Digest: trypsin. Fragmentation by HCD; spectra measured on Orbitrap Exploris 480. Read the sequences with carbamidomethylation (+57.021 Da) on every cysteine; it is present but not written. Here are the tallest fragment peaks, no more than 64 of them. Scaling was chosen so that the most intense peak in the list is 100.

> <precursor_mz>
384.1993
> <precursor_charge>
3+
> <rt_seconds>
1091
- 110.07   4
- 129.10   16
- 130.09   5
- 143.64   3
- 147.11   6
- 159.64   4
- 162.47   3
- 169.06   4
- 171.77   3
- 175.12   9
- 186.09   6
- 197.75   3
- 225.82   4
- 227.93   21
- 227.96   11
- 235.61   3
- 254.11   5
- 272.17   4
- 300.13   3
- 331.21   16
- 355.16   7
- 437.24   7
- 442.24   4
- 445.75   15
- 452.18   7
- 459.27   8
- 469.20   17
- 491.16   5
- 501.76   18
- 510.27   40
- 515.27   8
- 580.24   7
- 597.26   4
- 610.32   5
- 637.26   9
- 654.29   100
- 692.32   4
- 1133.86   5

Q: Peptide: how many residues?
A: 9 residues in total.

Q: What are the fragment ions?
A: y1 +R 175.12; y3 +GV 331.21; y4 +Q 459.27; y7^2 +RFQ 445.75; y8^2 +E 510.27; b5 692.32; y4-NH3 442.24; y7-NH3^2 437.24; y8-NH3^2 501.76

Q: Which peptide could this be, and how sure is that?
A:
- MERFQQGVR (0.99)

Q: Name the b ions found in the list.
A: b5.

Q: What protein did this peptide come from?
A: Amino acid transporter (SLC1A3, A0A0P6J8Q5, Heterocephalus glaber), residues 15 to 23.